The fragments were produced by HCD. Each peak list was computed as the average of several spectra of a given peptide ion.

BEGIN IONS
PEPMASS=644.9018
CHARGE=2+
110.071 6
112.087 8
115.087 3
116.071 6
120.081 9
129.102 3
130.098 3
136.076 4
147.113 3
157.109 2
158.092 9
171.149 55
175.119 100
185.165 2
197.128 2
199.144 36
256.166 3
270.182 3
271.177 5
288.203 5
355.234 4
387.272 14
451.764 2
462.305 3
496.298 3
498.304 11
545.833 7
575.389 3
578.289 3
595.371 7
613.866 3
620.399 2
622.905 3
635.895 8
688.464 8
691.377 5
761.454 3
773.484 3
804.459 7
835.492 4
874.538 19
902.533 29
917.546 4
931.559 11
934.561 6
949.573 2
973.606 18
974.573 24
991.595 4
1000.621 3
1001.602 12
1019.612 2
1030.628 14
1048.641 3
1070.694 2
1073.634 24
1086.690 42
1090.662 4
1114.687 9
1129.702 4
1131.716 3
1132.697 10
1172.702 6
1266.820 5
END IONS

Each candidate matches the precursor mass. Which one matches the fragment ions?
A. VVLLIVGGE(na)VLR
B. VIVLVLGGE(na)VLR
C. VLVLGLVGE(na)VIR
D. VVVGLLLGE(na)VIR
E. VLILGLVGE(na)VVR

D fits best.

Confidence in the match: 99%
Assignments: 175.119 (y1) | 288.203 (y2) | 387.272 (y3) | 991.595 (y9) | 496.298 (y9++) | 1090.662 (y10) | 545.833 (y10++) | 595.371 (y11++) | 199.144 (b2) | 355.234 (b4) | 902.533 (b9) | 1001.602 (b10) | 1114.687 (b11) | 157.109 (y1-H2O) | 158.092 (y1-NH3) | 271.177 (y2-NH3) | 578.289 (y5-NH3) | 691.377 (y6-NH3) | 804.459 (y7-NH3) | 917.546 (y8-NH3) | 974.573 (y9-NH3) | 1073.634 (y10-NH3) | 1172.702 (y11-NH3) | 171.149 (a2) | 874.538 (a9) | 973.606 (a10) | 1086.690 (a11) | 635.895 (precursor-H2O++) | 256.166 (internal VVG) | 270.182 (internal VGL) | 112.087 (immonium R-NH3)